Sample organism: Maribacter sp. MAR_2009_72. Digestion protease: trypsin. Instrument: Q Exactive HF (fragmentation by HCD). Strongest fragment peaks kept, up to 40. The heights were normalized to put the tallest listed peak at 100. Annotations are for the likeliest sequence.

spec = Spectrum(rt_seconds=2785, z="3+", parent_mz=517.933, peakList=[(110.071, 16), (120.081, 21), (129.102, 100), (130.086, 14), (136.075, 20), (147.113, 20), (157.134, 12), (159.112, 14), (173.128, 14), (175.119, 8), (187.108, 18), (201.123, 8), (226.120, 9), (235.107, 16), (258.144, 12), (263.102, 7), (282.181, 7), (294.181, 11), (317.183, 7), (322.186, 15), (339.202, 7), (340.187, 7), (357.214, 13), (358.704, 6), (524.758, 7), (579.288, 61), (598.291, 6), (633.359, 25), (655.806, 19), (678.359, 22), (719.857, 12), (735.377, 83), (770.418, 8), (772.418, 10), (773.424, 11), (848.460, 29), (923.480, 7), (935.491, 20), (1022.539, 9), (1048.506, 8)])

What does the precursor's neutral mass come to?
In daltons, 1550.777, from (m/z − 1.00728) × 3.

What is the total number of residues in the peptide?
The peptide has 12 residues.

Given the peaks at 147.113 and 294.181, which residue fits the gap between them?
With a residue mass of 147.068, phenylalanine (F) matches the gap of 147.068.

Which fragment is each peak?
m/z 110.071: immonium H
m/z 120.081: immonium F
m/z 129.102: y1-18
m/z 130.086: y1-17
m/z 136.075: immonium Y
m/z 147.113: y1
m/z 294.181: y2
m/z 317.183: y5^2+
m/z 339.202: b3-18
m/z 340.187: b3-17
m/z 357.214: b3
m/z 524.758: y8^2+
m/z 598.291: y9^2+
m/z 633.359: y5
m/z 655.806: y10^2+
m/z 719.857: y11^2+
m/z 770.418: y6
m/z 1048.506: y8

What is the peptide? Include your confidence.
1) IKDFYDHPELFK (high)
Apparently also in the isolation window: VSIGVGAEFR (2+), giving y1 175.119, b2 187.108, y2 322.186, y5 579.288, y6 678.359, y7 735.377, y8 848.460, y9 935.491